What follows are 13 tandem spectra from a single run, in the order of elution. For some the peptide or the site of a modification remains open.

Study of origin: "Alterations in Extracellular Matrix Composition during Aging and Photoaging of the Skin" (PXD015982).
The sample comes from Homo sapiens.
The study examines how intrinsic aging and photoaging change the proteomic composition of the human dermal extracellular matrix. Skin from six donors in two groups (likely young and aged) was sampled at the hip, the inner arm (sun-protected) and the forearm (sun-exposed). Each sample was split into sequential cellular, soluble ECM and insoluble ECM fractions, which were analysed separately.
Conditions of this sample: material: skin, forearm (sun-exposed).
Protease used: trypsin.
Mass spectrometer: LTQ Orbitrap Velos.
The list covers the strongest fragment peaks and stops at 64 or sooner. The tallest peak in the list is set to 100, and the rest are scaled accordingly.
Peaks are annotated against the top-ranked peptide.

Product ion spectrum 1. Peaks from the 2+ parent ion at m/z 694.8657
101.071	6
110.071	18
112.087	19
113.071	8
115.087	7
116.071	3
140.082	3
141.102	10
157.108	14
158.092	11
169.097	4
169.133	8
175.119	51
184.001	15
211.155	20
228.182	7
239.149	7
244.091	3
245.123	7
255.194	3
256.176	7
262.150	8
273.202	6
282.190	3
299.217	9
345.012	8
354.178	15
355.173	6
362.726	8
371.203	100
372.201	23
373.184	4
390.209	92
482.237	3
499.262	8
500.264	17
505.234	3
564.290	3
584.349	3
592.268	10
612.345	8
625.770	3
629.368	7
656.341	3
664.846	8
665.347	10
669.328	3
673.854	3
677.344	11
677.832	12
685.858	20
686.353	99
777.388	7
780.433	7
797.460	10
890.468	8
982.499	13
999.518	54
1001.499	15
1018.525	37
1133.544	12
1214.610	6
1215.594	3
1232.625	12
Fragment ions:
- 175.119: y1 +R
- 262.150: y2 +S
- 390.209: y3 +Q
- 505.234: y4 +D
- 592.268: y5 +S
- 777.388: y6 +K(+57.02)
- 890.468: y7 +L
- 1018.525: y8 +Q
- 1133.544: y9 +D
- 1232.625: y10 +V
- 256.176: b2 +RV
- 371.203: b3 +D
- 499.262: b4 +Q
- 612.345: b5 +L
- 797.460: b6 +K(+57.02)
- 999.518: b8 +SD
- 500.264: b8++
- 564.290: b9++ +Q
- 1214.610: b10 +S
- 157.108: y1-H2O
- 158.092: y1-NH3
- 245.123: y2-NH3
- 372.201: y3-H2O
- 373.184: y3-NH3
- 1001.499: y8-NH3
- 1215.594: y10-NH3
- 239.149: b2-NH3
- 354.178: b3-NH3
- 482.237: b4-NH3
- 780.433: b6-NH3
- 982.499: b8-NH3
- 228.182: a2
- 584.349: a5
- 685.858: prec-H2O++
- 686.353: prec-NH3++
- 244.091: int DQ
- 101.071: imm(Q)
- 112.087: imm(R-NH3)
Matches:
1. RVDQLK(+57.02)SDQSR (probable)
Elemental formula: C55H97N21O21
Matched intensity: 79%
Protein match: Keratin, type II cytoskeletal 1 (KRT1, P04264)
Residues whose order the peaks leave open: none

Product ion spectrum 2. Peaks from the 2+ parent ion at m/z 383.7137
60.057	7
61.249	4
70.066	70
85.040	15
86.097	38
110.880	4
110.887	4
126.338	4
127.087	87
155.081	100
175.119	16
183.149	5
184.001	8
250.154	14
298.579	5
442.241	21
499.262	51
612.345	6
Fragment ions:
- 175.119: y1 +R
- 442.241: y4 +PP(+15.99)G
- 499.262: y5 +G
- 612.345: y6 +I
- 155.081: b2 +GP
- 250.154: b3-H2O
- 127.087: a2
- 70.066: imm(P)
- 86.097: imm(L/I)
Matches:
1. GPIGPP(+15.99)GR (likely)

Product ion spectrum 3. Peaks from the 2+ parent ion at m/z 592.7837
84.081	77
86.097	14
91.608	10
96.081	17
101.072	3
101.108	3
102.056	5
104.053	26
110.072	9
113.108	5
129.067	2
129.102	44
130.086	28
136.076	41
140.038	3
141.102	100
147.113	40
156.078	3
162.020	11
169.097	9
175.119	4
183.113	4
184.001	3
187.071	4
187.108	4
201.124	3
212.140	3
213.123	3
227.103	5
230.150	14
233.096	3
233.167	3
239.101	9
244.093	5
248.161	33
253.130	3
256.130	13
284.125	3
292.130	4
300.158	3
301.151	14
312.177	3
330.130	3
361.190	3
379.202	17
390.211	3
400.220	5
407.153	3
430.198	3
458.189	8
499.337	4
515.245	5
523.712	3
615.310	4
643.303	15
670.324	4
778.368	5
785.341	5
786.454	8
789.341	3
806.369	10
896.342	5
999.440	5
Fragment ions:
- 147.113: y1 +K
- 248.161: y2 +T
- 379.202: y3 +M
- 670.324: y6 +GAY
- 999.440: y9 +DVD
- 301.151: b2 +K(+57.02)D
- 400.220: b3 +V
- 515.245: b4 +D
- 643.303: b6 +GA
- 806.369: b7 +Y
- 129.102: y1-H2O
- 130.086: y1-NH3
- 230.150: y2-H2O
- 361.190: y3-H2O
- 284.125: b2-NH3
- 789.341: b7-NH3
- 615.310: a6
- 778.368: a7
- 244.093: int DGA
- 292.130: int GAY
- 330.130: int DVD
- 407.153: int DGAY
- 84.081: imm(K-NH3)
- 101.108: imm(K)
- 104.053: imm(M)
- 136.076: imm(Y)
Matches:
1. K(+57.02)DVDGAYMTK (likely)
2. (+57.02)-KDVDGAYMTK (unlikely)

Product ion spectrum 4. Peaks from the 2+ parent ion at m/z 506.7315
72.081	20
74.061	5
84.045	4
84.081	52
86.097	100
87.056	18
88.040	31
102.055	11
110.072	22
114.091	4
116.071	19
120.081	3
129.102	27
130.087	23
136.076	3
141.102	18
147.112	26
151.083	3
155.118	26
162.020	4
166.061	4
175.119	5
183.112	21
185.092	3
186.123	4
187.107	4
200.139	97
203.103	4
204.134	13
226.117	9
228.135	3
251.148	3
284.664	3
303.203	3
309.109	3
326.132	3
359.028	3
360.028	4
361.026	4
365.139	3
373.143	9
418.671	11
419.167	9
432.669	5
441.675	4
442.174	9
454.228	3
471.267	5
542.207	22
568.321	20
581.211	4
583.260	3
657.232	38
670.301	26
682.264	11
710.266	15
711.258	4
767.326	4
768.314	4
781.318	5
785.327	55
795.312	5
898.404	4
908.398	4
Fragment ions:
- 147.112: y1 +K
- 204.134: y2 +G
- 303.203: y3 +V
- 454.228: y4 +E(+21.98)
- 670.301: y6 +SE
- 785.327: y7 +D
- 898.404: y8 +I
- 228.135: b2 +NI
- 710.266: b6
- 129.102: y1-H2O
- 130.087: y1-NH3
- 186.123: y2-H2O
- 187.107: y2-NH3
- 767.326: y7-H2O
- 326.132: b3-NH3
- 542.207: b5-NH3
- 87.056: a1
- 200.139: a2
- 682.264: a6
- 72.081: imm(V)
- 84.045: imm(E-H2O)
- 84.081: imm(K-NH3)
- 86.097: imm(L/I)
- 88.040: imm(D)
- 102.055: imm(E)
Matches:
1. NIDSEEVGK with a sodium ion in place of a proton (+21.982 Da); the site is not settled (probable)
Protein match: Collagen alpha-3(VI) chain (COL6A3, P12111)

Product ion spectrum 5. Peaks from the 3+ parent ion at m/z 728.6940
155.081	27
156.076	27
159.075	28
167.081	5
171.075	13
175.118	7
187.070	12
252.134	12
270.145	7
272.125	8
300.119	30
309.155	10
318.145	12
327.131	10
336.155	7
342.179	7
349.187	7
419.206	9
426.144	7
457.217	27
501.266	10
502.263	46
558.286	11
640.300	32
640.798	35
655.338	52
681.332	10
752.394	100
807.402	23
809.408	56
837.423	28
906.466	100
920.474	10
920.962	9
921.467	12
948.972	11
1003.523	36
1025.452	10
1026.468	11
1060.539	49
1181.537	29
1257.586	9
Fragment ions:
- 501.266: y5
- 558.286: y6 +G
- 655.338: y7 +P
- 752.394: y8 +P
- 809.408: y9 +G
- 906.466: y10 +P
- 1003.523: y11 +P
- 502.263: y11++
- 1060.539: y12 +G
- 920.474: y20++
- 948.972: y21++ +G
- 187.070: b2 +GE
- 1025.452: b11
- 1181.537: b13 +VG
- 327.131: b4-H2O
- 159.075: a2
- 155.081: int GP
- 171.075: int P(+15.99)G
- 252.134: int GPP
- 300.119: int P(+15.99)GE
- 309.155: int GPPG
- 349.187: int PPGP
Matches:
1. GETGPAGRP(+15.99)GEVGPPGPPGPAGEK (likely)
2. GETGP(+15.99)AGRPGEVGPPGPPGPAGEK (unlikely)

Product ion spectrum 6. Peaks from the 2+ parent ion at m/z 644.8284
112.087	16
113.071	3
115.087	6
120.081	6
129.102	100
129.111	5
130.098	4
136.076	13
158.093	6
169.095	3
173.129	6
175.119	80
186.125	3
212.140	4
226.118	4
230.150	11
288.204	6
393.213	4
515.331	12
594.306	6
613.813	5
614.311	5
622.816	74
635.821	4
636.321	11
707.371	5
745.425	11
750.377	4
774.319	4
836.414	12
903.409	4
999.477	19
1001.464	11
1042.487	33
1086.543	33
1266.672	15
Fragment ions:
- 175.119: y1 +R
- 288.204: y2 +L
- 515.331: y4 +LN
- 745.425: y6 +TE
- 594.306: y9++ +KYE(+21.98)
- 230.150: b2 +TK
- 393.213: b3 +Y
- 774.319: b6 +E(+21.98)TE
- 1001.464: b8 +LN
- 158.093: y1-NH3
- 1042.487: y8-NH3
- 212.140: b2-H2O
- 635.821: prec-H2O++
- 636.321: prec-NH3++
- 112.087: imm(R-NH3)
- 136.076: imm(Y)
Matches:
1. TKYETELNLR with a sodium ion in place of a proton (+21.982 Da) (unlocalised) (probable)
Protein match: Keratin, type I cytoskeletal 14 (KRT14, P02533)

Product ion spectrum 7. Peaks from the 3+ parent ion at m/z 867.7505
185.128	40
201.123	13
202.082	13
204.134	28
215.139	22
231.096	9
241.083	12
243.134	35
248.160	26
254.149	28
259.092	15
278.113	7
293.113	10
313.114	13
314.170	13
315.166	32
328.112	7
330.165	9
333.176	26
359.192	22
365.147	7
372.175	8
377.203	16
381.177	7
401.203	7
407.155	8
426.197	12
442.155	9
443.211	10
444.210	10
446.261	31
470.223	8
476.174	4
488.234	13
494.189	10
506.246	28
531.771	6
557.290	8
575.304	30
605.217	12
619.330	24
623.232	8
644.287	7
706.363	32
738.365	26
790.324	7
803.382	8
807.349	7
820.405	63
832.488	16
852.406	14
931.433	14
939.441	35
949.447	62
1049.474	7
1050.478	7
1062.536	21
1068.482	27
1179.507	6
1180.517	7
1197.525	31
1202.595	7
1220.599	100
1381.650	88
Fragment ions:
- 204.134: y2 +GK
- 931.433: y9
- 1068.482: y10 +H
- 1197.525: y11 +E
- 1050.478: y21++
- 243.134: b2 +LE
- 372.175: b3 +E
- 1179.507: y11-H2O
- 1180.517: y11-NH3
- 215.139: a2
Matches:
1. LEEKSEDSIAGSGVEHSTPDTEPGK via the M+2 peak (likely)

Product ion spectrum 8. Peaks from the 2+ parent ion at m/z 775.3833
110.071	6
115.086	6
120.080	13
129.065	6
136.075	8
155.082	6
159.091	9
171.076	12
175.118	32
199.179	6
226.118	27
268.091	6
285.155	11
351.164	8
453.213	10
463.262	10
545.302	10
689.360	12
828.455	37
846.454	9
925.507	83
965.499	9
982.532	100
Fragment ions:
- 175.118: y1 +R
- 545.302: y5
- 828.455: y8 +P(+15.99)GL
- 925.507: y9 +P
- 463.262: y9++
- 982.532: y10 +G
- 689.360: y14++
- 965.499: y10-NH3
- 268.091: b3-H2O
- 155.082: int GP
- 171.076: int P(+15.99)G
- 226.118: int PQ
Matches:
1. GDP(+15.99)GPQGPP(+15.99)GLALGER (unlikely)

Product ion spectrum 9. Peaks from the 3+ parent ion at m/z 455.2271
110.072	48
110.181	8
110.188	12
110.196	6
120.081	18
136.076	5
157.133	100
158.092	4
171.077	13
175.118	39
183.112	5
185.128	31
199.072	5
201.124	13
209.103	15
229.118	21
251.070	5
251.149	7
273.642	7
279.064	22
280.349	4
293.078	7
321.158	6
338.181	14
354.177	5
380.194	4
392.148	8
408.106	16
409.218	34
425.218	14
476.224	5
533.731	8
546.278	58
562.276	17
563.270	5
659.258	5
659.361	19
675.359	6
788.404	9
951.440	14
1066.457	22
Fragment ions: no ion series assigned
Matches: none found

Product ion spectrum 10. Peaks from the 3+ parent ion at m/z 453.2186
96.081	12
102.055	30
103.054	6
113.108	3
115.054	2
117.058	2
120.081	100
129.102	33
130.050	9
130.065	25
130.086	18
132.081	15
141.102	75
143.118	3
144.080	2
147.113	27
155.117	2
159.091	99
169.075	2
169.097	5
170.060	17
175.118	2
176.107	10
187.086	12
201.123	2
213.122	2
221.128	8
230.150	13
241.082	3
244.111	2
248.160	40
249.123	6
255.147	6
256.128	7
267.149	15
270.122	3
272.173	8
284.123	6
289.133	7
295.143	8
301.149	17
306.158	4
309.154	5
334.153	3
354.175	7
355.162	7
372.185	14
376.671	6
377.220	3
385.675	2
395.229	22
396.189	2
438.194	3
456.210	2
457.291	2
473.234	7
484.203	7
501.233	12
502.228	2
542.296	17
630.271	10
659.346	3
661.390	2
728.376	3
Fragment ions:
- 147.113: y1 +K
- 248.160: y2 +T
- 395.229: y3 +F
- 542.296: y4 +F
- 728.376: y5 +W
- 301.149: b2 +(+57.02)-KD
- 372.185: b3 +A
- 501.233: b4 +E
- 630.271: b5 +E
- 129.102: y1-H2O
- 130.086: y1-NH3
- 230.150: y2-H2O
- 377.220: y3-H2O
- 284.123: b2-NH3
- 354.175: b3-H2O
- 355.162: b3-NH3
- 484.203: b4-NH3
- 473.234: a4
- 221.128: int FT-CO
- 249.123: int FT
- 267.149: int FF-CO
- 295.143: int FF
- 306.158: int WF-CO
- 334.153: int WF
- 396.189: int FFT
- 102.055: imm(E)
- 120.081: imm(F)
- 159.091: imm(W)
Matches:
1. (+57.02)-KDAEEWFFTK (possible)
2. K(+57.02)DAEEWFFTK (unlikely)

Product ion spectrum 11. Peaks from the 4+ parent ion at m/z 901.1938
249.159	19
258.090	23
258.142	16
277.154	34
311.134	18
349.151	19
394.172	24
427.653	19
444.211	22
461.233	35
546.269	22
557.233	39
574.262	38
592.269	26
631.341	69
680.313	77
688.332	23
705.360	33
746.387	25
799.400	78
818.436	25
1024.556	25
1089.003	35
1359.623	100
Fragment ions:
- 461.233: y4
- 631.341: y6 +AV
- 1359.623: y13
- 680.313: y13++
- 592.269: b4
- 705.360: b5 +L
- 818.436: b6 +I
- 444.211: y4-NH3
- 574.262: b4-H2O
- 688.332: b5-NH3
- 249.159: int YL-CO
- 258.090: int PC(+57.02)
- 258.142: int KE
- 277.154: int YL
Matches:
1. ENK(+57.02)YLIVVTDGHPLEGYKEPC(+57.02)GGLEDAVNEAK (unlikely)
2. (+57.02)-ENKYLIVVTDGHPLEGYKEPC(+57.02)GGLEDAVNEAK (unlikely)

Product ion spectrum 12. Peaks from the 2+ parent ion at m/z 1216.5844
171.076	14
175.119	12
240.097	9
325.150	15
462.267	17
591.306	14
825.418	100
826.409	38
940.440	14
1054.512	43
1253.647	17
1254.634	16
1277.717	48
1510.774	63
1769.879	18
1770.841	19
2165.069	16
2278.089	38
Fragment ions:
- 175.119: y1 +R
- 462.267: y4 +LSS
- 591.306: y5 +E
- 825.418: y7 +YA
- 940.440: y8 +D
- 1253.647: y11 +LSL
- 1510.774: y14 +GSL
- 1769.879: y17 +SGD
- 1054.512: y21++
- 2165.069: y22 +G
- 2278.089: y23 +P(+15.99)
- 325.150: b4
- 1770.841: b19
- 171.076: int P(+15.99)G
Matches:
1. GPP(+15.99)GPP(+15.99)GASGDGSLLSLDYAELSSR (likely)

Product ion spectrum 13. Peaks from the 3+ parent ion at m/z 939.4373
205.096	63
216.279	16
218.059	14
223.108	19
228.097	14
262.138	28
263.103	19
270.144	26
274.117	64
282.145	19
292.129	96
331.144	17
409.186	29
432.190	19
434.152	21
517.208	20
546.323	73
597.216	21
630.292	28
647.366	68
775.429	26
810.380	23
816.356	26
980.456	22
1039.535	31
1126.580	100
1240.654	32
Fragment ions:
- 262.138: y2 +DK
- 546.323: y4 +K(+57.02)V
- 647.366: y5 +T
- 775.429: y6 +Q
- 1039.535: y8 +TY
- 1126.580: y9 +S
- 205.096: b2 +FG
- 292.129: b3 +S
- 274.117: b3-H2O
- 597.216: b5-H2O
- 218.059: int C(+57.02)G
- 263.103: int DF
- 331.144: int C(+57.02)GI
- 432.190: int TC(+57.02)GI
- 517.208: int PTTC(+57.02)G
- 630.292: int PTTC(+57.02)GI
Matches:
1. FGSYC(+57.02)PTTC(+57.02)GIADFLSTYQTK(+57.02)VDK (unlikely)